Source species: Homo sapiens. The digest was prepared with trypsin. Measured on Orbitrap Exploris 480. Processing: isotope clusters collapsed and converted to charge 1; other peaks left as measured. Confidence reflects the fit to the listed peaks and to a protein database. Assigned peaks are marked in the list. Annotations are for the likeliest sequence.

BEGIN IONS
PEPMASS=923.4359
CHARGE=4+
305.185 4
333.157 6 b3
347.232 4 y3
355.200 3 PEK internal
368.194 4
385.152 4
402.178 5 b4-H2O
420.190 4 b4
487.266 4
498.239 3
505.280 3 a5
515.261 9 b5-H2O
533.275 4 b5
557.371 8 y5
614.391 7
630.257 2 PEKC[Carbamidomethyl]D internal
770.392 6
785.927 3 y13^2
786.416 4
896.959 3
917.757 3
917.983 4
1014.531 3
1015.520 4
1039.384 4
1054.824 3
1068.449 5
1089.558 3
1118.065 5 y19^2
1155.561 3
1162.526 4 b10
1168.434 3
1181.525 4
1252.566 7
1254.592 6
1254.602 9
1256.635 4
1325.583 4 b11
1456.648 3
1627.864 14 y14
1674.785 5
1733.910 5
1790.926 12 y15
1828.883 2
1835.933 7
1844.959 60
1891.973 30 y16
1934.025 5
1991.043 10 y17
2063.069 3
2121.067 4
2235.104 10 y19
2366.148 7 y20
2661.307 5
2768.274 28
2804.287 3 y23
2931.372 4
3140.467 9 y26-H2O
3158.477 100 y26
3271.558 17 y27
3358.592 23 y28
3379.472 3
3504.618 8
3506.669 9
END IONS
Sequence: ANFSLPEKC[Carbamidomethyl]DYMDEVTYGELEK[Carbamidomethyl]EEAQPIVTK (30%); alternatively ANFSLPEKC[Carbamidomethyl]DYMDEVTYGELEKEE[Carbamidomethyl]AQPIVTK (10%); alternatively ANFSLPEKC[Carbamidomethyl]DYMDEVTYGELEKE[Carbamidomethyl]EAQPIVTK (10%); alternatively ANFSLPEKC[Carbamidomethyl]DYMDEVTYGE[Carbamidomethyl]LEKEEAQPIVTK (10%)
Too few site-determining ions to place the modification firmly.
Neutral mass: 3689.714 Da